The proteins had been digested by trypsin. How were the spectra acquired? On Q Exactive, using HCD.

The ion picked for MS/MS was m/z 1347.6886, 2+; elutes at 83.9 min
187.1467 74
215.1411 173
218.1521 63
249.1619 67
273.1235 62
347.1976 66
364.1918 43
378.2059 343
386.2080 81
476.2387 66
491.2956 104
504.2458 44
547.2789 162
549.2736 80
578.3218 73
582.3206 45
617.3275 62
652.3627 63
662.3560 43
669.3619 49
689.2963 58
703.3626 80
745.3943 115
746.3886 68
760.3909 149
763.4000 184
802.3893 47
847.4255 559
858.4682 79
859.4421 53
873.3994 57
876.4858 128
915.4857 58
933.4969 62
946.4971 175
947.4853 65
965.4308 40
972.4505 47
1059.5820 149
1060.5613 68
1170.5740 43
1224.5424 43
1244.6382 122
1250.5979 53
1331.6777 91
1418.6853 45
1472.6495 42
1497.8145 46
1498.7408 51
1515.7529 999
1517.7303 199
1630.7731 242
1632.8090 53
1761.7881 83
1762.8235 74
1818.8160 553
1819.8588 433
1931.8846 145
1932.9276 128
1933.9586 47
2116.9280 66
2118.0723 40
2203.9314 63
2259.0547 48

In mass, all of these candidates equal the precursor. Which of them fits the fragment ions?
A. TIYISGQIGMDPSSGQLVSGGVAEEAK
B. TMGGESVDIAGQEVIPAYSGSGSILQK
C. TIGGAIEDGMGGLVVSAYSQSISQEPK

Candidate A: TIYISGQIGMDPSSGQLVSGGVAEEAK.

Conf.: confident, 99%
Peaks accounted for: a2 at 187.1467, b2 at 215.1411, y2 at 218.1521, int(SGQ) at 273.1235, y3 at 347.1976, int(YIS) at 364.1918, b3 at 378.2059, int(ISGQ) at 386.2080, y4 at 476.2387, b4 at 491.2956, y5 at 547.2789, b5 at 578.3218, b6-H2O at 617.3275, y7 at 703.3626, b7-H2O at 745.3943, b7-NH3 at 746.3886, y8 at 760.3909, b7 at 763.4000, y9 at 847.4255, b8-H2O at 858.4682, b8-NH3 at 859.4421, b8 at 876.4858, b9-H2O at 915.4857, b9 at 933.4969, y10 at 946.4971, y11 at 1059.5820, y13 at 1244.6382, y14 at 1331.6777, y15 at 1418.6853, y16-NH3 at 1498.7408, y16 at 1515.7529, y17 at 1630.7731